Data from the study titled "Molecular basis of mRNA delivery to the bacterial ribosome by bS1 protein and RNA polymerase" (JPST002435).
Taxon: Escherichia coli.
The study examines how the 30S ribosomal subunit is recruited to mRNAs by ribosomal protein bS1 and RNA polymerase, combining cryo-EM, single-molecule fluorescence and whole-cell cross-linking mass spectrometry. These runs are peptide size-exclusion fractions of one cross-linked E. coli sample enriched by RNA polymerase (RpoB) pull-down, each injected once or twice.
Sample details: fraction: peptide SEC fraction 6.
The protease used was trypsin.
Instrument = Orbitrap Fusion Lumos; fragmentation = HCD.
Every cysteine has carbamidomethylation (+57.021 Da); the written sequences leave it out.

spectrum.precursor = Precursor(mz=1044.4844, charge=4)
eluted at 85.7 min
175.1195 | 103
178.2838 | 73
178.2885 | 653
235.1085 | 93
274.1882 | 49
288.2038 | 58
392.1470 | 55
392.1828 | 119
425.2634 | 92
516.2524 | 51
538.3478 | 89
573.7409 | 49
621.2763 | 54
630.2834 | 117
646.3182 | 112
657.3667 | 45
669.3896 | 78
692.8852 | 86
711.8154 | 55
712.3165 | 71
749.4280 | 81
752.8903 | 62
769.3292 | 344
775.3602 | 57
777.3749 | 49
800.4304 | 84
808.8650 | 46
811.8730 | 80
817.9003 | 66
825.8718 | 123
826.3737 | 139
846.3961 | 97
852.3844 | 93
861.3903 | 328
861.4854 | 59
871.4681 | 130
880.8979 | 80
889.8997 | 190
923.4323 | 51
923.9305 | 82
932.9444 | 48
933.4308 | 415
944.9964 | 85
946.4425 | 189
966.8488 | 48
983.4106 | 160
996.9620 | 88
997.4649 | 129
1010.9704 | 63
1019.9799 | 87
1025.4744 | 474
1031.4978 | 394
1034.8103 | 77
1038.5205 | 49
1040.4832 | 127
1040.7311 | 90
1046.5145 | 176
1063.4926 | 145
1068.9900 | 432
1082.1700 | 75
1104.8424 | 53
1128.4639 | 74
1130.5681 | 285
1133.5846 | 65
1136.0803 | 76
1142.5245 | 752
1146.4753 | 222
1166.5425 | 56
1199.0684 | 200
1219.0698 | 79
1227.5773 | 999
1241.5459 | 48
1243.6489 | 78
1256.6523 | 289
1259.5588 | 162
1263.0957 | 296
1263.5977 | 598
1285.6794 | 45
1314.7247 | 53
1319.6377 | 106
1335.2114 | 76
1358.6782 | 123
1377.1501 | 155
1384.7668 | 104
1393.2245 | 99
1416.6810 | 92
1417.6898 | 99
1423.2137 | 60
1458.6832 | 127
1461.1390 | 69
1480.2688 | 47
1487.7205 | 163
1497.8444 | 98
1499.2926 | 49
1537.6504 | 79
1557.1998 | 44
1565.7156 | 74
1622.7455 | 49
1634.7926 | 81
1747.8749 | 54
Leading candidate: EGTPHVMCAYLYDLAGLFSGFYEHCPILSAENEEVR
Probability correct: 0.99
Modifications: only the fixed ones | Calculated monoisotopic mass: 4173.8911 Da | Precursor error: +4.2 ppm | Bonds covered: 23 of 35 | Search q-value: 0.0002 | Taxon: Escherichia coli | Neutral mass: 4173.908 Da | Order not shown by the fragments: E1-A9, Y22-E23, P26-I27, N32-E34
Assignments:
y1 175.1195
internal AY 235.1085
y2 274.1882
internal LYD 392.1828
b10^2 573.7409
b11-H2O^2 621.2763
b11^2 630.2834
y5 646.3182
b12^2 711.8154
b12^2 isotope 712.3165
b13^2 769.3292
y6 775.3602
y13^2 777.3749
b14^2 825.8718
b14^2 isotope 826.3737
y7 846.3961
b15-H2O^2 852.3844
b15^2 861.3903
b16-H2O^2 880.8979
b16^2 889.8997
y15^2 923.4323
y15^2 isotope 923.9305
y8 933.4308
b17^2 946.4425
b9 983.4106
y16^2 996.9620
y16^2 isotope 997.4649
b18-H2O^2 1010.9704
b18^2 1019.9799
y17^2 1025.4744
y9 1046.5145
b19^2 1063.4926
y18^2 1068.9900
b10-H2O 1128.4639
y19^2 1142.5245
b10 1146.4753
y20^2 1199.0684
y21-NH3^2 1219.0698
y21^2 1227.5773
b11-H2O 1241.5459
y11 1256.6523
b11 1259.5588
y22^2 1263.0957
y22^2 isotope 1263.5977
y23^2 1319.6377
y24^2 1377.1501
y12 1416.6810
y12 isotope 1417.6898
y25^2 1458.6832
b13 1537.6504